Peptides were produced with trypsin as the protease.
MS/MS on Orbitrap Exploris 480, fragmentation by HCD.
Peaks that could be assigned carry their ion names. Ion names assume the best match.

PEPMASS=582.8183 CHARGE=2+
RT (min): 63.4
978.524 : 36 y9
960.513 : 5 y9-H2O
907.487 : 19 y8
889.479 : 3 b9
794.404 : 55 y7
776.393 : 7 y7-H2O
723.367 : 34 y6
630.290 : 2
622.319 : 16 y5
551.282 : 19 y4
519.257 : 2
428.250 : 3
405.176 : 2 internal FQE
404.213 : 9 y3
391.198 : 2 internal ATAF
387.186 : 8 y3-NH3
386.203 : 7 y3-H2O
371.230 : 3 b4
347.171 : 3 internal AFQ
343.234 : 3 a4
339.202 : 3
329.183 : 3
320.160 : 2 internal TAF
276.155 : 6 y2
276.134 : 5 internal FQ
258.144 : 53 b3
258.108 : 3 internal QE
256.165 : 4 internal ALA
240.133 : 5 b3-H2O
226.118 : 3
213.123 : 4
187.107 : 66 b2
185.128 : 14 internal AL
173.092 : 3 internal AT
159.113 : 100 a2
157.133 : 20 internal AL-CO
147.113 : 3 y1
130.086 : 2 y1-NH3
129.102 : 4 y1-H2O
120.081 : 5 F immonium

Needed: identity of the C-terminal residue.
It is lysine (K).

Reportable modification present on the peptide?
None to report.

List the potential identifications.
SVALATAFQEK (almost certain, 99%)

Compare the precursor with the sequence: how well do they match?
Computed m/z 582.8166, giving +2.9 ppm error.

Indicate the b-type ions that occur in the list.
b2, b3, b4 and b9.